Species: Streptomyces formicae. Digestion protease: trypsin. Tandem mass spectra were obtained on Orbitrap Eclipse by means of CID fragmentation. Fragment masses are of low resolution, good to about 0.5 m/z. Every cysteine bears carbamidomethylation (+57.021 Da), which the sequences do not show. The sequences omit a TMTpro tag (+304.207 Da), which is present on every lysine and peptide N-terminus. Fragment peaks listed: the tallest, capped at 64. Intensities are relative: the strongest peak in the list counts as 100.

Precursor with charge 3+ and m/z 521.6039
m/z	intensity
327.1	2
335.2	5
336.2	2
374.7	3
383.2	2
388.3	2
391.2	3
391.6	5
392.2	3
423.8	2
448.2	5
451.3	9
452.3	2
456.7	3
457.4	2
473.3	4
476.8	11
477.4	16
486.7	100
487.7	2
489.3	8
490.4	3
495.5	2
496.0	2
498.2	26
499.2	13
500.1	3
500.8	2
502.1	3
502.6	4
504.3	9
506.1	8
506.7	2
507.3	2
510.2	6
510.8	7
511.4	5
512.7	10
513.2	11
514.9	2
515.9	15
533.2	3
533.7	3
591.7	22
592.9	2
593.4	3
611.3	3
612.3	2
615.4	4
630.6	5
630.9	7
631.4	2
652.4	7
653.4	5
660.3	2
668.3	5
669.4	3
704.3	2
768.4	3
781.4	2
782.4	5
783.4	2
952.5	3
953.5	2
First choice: ALYENGLYCR
Confidence: very high
Other candidates: none found
Mods: only the fixed ones; Mass error: +1.0 ppm; Source protein: Omega-amino acid--pyruvate aminotransferase (KY5_5809c, A0A291QH32); Residues: 410-419; Species: Streptomyces formicae; Residues the ladder does not order: A1-L2, C9-R10
Ion assignments:
  335.2 y2 +CR
  498.2 y3 +Y
  611.3 y4 +L
  668.3 y5 +G
  782.4 y6 +N
  489.3 b2 +AL
  652.4 b3 +Y
  781.4 b4 +E
  952.5 b6 +NG
  476.8 b6 2+
  515.9 precursor-H2O 3+
  490.4 b2 isotope
  669.4 y5 isotope
  783.4 y6 isotope
  953.5 b6 isotope